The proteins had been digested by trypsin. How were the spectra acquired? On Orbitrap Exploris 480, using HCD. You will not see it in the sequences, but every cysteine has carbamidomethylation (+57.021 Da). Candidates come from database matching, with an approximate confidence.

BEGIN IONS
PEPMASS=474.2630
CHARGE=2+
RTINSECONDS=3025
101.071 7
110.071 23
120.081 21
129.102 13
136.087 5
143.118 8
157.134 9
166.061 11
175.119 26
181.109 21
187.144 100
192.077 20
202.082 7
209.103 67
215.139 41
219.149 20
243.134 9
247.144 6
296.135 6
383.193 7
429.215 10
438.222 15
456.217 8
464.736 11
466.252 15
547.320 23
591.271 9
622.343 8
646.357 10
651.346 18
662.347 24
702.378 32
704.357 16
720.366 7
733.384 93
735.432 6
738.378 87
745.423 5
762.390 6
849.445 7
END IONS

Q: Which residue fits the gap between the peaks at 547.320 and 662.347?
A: Between the peaks lies a gap of 115.027, matching aspartate (D), for which the residue mass is 115.027.

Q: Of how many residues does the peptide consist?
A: The peptide is 9 residues long.

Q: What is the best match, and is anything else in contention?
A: TLADGTTLR
Estimated probability: 99%

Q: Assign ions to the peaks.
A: 175.119 [y1] | 187.144 [a2] | 215.139 [b2] | 383.193 [b4-H2O] | 547.320 [y5] | 662.347 [y6] | 733.384 [y7]

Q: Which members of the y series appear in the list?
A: y1, y5, y6 and y7.

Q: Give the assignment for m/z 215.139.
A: The annotation at m/z 215.139 is b2, which stands for the first 2 residues (TL), charge 1+.

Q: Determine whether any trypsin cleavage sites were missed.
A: No missed sites.